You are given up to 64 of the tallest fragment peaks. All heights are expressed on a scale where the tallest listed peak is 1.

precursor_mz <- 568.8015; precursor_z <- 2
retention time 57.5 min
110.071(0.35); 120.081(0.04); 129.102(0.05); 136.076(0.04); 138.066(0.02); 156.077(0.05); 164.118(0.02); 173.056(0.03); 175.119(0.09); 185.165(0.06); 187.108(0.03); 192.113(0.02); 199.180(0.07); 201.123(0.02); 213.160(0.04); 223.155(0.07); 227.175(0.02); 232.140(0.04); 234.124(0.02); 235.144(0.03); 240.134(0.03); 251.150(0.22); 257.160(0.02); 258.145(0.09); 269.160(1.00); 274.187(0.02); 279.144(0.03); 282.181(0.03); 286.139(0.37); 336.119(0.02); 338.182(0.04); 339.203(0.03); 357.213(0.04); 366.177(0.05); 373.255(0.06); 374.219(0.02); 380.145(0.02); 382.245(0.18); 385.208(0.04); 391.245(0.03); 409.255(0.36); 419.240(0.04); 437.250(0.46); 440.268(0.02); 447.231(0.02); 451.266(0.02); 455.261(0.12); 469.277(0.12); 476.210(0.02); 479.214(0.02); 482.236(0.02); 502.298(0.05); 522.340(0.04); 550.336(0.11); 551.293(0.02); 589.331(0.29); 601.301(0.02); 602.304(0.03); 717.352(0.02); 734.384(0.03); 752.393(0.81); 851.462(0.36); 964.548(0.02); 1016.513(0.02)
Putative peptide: GDIVYSEVVR (confident)
Chemical formula: C50H81N13O17
Calculated mass: 1135.5873 Da
Bonds covered: 8 of 9
Protein match: Fatty acid synthase subunit alpha (A0A0F7SEZ3)
Precursor neutral mass: 1135.588 Da
Stretches of unproven order: G1-D2
Fragment annotation: y1 (175.12); y2 (274.19); y3 (373.26); y4 (502.30); y5 (589.33); y6 (752.39); y7 (851.46); y8 (964.55); b2 (173.06); b3 (286.14); b4 (385.21); y2-NH3 (257.16); y6-H2O (734.38); a3 (258.15); a4 (357.21); int YSE (380.15); int VYSE (479.21); Imm-Y (136.08)

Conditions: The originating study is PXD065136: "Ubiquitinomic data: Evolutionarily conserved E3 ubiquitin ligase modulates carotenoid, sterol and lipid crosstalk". The sample was sourced from Phaffia rhodozyma. Sample details: strain: CBS 6938; genotype: wild type; material: cells; time: 12 h culture; extract: K-ε-GG ubiquitin remnant peptide enrichment. Enzymatic digestion was performed using trypsin. Mass spectrometer Q Exactive HF-X, fragmentation HCD.